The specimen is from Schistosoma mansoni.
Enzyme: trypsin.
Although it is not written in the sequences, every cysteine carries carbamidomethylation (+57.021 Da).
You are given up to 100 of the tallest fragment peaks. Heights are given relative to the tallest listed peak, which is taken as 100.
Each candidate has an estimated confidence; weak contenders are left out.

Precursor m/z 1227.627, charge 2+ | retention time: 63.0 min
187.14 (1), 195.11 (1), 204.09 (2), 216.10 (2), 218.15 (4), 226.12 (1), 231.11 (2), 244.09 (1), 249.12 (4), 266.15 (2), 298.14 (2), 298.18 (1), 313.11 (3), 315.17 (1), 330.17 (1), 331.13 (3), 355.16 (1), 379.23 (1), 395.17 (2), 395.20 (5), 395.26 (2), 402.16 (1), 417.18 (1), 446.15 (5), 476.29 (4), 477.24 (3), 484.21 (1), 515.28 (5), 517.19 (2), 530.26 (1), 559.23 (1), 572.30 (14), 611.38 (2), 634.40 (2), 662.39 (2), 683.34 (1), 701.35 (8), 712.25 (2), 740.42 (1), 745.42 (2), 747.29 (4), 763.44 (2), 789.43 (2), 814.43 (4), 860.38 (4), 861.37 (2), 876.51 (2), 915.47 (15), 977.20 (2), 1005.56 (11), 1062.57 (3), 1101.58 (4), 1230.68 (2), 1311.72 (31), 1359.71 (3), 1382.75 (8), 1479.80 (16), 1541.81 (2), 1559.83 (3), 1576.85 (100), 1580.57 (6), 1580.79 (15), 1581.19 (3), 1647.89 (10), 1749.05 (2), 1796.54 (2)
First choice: FTIDSQDAPPAPLSVTIEGPAEAK (confident)
Monoisotopic mass: 2453.2326 Da; Backbone bonds with an ion: 14 of 23; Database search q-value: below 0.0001; Measured neutral mass: 2453.239 Da
Explained peaks: y2 (218.15), y5 (515.28), y6 (572.30), y7 (701.35), y8 (814.43), y9 (915.47), y11 (1101.58), y13 (1311.72), y14 (1382.75), y15 (1479.80), y16 (1576.85), y17 (1647.89), b2 (249.12), b4 (477.24), y3-NH3 (330.17), y7-H2O (683.34), y16-NH3 (1559.83), b2-H2O (231.11), b8-H2O (860.38), b8-NH3 (861.37), int(PP) (195.11), int(SQ) (216.10), int(GPA) (226.12), int(QD) (244.09), int(APP) (266.15), int(PAE) (298.14), int(PLS) (298.18), int(DSQ-H2O) (313.11), int(DSQ) (331.13), int(EGPA) (355.16), int(PAPL) (379.23), int(SQDA) (402.16), int(DSQD) (446.15), int(PPAPL) (476.29), int(PLSVTI) (611.38)